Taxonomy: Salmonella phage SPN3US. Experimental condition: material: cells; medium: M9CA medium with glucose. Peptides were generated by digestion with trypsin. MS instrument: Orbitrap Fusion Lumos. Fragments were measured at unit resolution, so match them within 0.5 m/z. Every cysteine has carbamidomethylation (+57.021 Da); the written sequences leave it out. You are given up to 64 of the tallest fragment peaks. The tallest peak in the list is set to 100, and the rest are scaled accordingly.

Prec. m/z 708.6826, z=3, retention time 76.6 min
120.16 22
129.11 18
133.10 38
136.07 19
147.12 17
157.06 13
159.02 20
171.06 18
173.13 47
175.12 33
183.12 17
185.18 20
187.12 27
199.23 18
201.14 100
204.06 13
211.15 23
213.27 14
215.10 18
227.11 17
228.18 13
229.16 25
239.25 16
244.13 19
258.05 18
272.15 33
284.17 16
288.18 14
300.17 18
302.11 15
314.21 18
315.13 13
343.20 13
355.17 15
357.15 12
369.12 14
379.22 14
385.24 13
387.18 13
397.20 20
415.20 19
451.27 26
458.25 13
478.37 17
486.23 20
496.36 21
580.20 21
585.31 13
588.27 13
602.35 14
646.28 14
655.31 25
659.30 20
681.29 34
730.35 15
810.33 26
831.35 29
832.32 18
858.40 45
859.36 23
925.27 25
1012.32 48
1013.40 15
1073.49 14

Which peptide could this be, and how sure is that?
1. SLITVDGEPSLSDETEYIR [99%]

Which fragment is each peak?
136.07 → immonium Y
157.06 → y1-H2O
173.13 → a2
175.12 → y1
183.12 → b2-H2O
201.14 → b2
288.18 → y2
314.21 → b3
397.20 → b4-H2O
415.20 → b4
451.27 → y3
580.20 → y4
655.31 → y11^2
681.29 → y5
810.33 → y6
925.27 → y7
1012.32 → y8
1013.40 → y8 isotope